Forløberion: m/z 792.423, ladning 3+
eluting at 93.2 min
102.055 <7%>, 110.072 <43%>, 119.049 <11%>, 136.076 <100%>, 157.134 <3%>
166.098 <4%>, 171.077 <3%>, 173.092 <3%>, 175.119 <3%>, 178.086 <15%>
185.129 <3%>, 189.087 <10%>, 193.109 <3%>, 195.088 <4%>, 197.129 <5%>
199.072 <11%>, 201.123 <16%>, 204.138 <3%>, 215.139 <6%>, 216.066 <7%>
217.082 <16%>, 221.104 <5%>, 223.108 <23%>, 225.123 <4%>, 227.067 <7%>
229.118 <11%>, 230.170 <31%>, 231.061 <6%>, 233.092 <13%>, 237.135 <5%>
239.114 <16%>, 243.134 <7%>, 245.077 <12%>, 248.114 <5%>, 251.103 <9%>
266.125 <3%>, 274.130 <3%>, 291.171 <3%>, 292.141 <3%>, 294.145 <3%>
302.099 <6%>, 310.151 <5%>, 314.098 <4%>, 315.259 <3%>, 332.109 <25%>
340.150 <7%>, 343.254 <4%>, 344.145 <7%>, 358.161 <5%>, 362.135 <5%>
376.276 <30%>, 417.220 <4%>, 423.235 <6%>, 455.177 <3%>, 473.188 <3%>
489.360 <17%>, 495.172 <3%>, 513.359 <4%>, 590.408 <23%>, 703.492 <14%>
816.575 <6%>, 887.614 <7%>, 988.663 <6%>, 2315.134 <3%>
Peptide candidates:
1) YSEDLELDDAVHTAILTLK[+229.1629] - 99%
Elemental formula: C103[13C]4H172N23[15N]O36 | Monoisotopic mass: 2374.2471 Da | Matched intensity: 86% | Backbone bonds with an ion: 9 of 18 | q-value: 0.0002 | Organism: Drosophila melanogaster
Assigned peaks: 376.276 -> y1, 489.360 -> y2, 590.408 -> y3, 703.492 -> y4, 816.575 -> y5, 887.614 -> y6, 988.663 -> y7, 251.103 -> b2, 495.172 -> b4, 233.092 -> b2-H2O, 362.135 -> b3-H2O, 223.108 -> a2, 157.134 -> internal AI-CO, 173.092 -> internal TA, 185.129 -> internal AI, 189.087 -> internal SE-CO, 197.129 -> internal LT-H2O, 199.072 -> internal SE-H2O, 201.123 -> internal DL-CO, 215.139 -> internal LT, 217.082 -> internal SE, 221.104 -> internal HT-H2O, 225.123 -> internal LE-H2O, 227.067 -> internal ED-H2O, 229.118 -> internal DL, 231.061 -> internal DD, 237.135 -> internal VH, 239.114 -> internal HT, 243.134 -> internal LE, 245.077 -> internal ED, 292.141 -> internal HTA-H2O, 302.099 -> internal DDA, 310.151 -> internal HTA, 314.098 -> internal SED-H2O, 332.109 -> internal SED, 340.150 -> internal EDL-H2O, 344.145 -> internal LDD, 358.161 -> internal EDL, 423.235 -> internal HTAI, 473.188 -> internal ELDD, 102.055 -> imm. E, 110.072 -> imm. H, 136.076 -> imm. Y, 230.170 -> cleaved tag

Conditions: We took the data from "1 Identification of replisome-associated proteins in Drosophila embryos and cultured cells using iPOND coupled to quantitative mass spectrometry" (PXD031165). The sample was obtained from Drosophila melanogaster. Sample details: material: whole embryos; time: 3-5 h after egg laying (post-MZT); extract: iPOND streptavidin pull-down of EdU-labelled nascent chromatin; multiplexed conditions: EdU pulse and thymidine chase replicates. Proteolysis was carried out with trypsin. Fragment ions were generated by HCD.